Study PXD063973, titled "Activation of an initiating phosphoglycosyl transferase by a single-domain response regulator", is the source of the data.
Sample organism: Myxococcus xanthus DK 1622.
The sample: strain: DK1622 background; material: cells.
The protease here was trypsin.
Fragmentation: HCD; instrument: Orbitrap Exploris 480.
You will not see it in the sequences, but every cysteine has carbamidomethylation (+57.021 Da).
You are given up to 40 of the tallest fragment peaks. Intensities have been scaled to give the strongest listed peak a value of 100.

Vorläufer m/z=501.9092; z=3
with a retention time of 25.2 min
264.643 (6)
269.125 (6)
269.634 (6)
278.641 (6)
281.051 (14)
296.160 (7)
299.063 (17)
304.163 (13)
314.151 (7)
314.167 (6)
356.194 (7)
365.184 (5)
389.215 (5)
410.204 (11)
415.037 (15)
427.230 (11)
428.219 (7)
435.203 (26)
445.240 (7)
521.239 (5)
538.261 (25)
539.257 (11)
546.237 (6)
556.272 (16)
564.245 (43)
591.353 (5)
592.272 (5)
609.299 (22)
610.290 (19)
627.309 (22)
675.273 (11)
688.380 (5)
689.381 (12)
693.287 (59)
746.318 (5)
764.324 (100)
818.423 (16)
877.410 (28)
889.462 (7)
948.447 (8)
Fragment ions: 296.16 b3-H2O | 304.16 y2 | 356.19 int(LNQ) | 410.20 b4-H2O | 427.23 int(ALNQ) | 428.22 b4 | 435.20 y3 | 538.26 b5-H2O | 546.24 y4-H2O | 556.27 b5 | 564.25 y4 | 609.30 b6-H2O | 610.29 b6-NH3 | 627.31 b6 | 675.27 y5-H2O | 693.29 y5 | 746.32 y6-H2O | 764.32 y6 | 877.41 y7 | 948.45 y8
Putative IDs:
  EALNQALAEEMER (0.99)
Modified residues: none | Theoretical neutral mass: 1502.7035 Da | Explained intensity: 73% | Bonds covered: 8 of 12 | Protein match: Pyruvate dehydrogenase complex, E1 component, pyruvate dehydrogenase, beta subunit (pdhB, Q1D8Y7) | Protein positions: 8-20 | Stretches of unproven order: E1-N4, E12-R13